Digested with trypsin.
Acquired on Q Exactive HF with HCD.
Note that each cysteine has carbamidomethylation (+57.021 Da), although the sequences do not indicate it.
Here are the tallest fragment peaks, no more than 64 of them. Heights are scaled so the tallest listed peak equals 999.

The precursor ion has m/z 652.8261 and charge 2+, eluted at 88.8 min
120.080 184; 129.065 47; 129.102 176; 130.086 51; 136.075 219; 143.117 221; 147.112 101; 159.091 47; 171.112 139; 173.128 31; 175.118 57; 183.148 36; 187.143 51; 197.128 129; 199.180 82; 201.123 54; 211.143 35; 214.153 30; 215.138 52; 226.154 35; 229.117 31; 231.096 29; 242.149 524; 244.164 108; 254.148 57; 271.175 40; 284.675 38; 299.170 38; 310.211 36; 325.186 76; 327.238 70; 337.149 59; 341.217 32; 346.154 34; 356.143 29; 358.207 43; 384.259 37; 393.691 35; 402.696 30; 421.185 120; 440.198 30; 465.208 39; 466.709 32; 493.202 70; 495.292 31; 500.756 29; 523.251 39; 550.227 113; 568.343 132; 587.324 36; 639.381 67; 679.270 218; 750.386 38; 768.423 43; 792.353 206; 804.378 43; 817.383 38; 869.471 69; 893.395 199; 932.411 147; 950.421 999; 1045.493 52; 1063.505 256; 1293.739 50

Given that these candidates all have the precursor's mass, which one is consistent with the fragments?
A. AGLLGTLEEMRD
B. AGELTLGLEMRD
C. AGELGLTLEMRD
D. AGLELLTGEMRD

Option A.

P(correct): 0.99
Annotated peaks:
- 129.065: b2
- 143.117: int GL-CO
- 171.112: int GL
- 187.143: int TL-CO
- 197.128: int TL-H2O
- 214.153: a3
- 215.138: int TL
- 242.149: b3
- 341.217: int GLLG
- 421.185: y3
- 466.709: y8-H2O++
- 495.292: b6-H2O
- 523.251: y9-H2O++
- 550.227: y4
- 679.270: y5
- 792.353: y6
- 893.395: y7
- 932.411: y8-H2O
- 950.421: y8
- 1045.493: y9-H2O
- 1063.505: y9